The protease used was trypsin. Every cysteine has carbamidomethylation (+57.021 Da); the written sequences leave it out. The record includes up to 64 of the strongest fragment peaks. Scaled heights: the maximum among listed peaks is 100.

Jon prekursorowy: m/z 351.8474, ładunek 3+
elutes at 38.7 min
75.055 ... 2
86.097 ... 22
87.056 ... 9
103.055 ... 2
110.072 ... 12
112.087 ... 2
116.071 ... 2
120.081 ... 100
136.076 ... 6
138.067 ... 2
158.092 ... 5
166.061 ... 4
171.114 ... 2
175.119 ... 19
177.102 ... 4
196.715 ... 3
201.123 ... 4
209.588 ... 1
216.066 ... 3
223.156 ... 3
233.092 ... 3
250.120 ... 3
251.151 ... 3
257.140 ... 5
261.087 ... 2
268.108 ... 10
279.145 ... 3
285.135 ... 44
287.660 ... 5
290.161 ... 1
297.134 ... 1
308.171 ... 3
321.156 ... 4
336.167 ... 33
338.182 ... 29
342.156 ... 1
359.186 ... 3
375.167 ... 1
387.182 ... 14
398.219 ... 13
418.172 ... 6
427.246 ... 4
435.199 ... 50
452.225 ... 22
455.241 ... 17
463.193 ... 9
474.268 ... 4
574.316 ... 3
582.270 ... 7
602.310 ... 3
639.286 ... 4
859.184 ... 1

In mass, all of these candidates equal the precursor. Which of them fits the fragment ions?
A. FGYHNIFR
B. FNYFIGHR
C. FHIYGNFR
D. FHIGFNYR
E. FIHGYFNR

Answer: D
Matched fragment ions of the b and y series: 1 for A, 1 for B, 3 for C, 7 for D and 3 for E.

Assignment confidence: 99%
Labelled peaks: 86.10 = immonium L/I, 87.06 = immonium N, 110.07 = immonium H, 112.09 = immonium R-17, 120.08 = immonium F, 136.08 = immonium Y, 158.09 = y1-17, 171.11 = internal IG, 175.12 = y1, 223.16 = internal HI-28, 251.15 = internal HI, 257.14 = a2, 285.14 = b2, 308.17 = internal HIG, 321.16 = y2-17, 338.18 = y2, 398.22 = b3, 427.25 = a4, 435.20 = y3-17, 452.23 = y3, 455.24 = b4, 574.32 = a5, 582.27 = y4-17, 602.31 = b5, 639.29 = y5-17